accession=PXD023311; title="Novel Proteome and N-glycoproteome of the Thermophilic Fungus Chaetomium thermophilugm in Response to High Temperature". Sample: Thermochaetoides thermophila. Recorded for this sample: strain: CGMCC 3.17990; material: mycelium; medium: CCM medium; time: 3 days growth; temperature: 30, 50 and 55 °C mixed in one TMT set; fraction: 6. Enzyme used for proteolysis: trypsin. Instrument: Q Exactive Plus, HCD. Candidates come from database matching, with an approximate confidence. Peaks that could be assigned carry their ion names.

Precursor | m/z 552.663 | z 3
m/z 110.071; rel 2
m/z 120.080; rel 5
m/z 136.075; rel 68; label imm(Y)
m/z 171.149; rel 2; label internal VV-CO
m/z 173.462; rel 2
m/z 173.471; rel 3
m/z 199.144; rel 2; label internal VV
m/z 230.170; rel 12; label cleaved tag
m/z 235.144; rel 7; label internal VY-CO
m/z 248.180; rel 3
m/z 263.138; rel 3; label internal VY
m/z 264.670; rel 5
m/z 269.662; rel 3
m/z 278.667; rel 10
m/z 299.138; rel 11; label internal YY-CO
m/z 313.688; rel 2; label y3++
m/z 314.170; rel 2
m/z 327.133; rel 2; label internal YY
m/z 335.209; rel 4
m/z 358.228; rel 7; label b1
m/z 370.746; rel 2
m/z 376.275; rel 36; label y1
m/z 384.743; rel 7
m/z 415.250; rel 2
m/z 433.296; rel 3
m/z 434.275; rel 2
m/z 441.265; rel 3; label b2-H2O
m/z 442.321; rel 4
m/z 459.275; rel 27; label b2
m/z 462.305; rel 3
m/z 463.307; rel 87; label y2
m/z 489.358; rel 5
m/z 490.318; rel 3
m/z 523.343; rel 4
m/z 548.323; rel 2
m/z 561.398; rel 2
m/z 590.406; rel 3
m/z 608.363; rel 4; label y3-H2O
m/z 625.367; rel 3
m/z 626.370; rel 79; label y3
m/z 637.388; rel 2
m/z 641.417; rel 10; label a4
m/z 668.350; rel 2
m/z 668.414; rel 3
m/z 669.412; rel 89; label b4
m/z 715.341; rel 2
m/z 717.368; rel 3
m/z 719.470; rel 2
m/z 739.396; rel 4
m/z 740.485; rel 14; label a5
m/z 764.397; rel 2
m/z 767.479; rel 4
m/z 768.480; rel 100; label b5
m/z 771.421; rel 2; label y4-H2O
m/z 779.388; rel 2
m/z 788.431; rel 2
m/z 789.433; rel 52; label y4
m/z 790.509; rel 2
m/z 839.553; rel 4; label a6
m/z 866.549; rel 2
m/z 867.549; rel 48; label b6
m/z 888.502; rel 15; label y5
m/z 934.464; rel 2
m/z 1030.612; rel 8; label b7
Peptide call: [TMT6plex]-QTPLVVYYSK[TMT6plex], very high, 99%
Mods: a TMT 6/10/11-plex tag on the N-terminus and a TMT 6/10/11-plex tag on K10 | Explained intensity: 86% | Backbone bonds with an ion: 8 of 9 | Observed mass: 1654.967 Da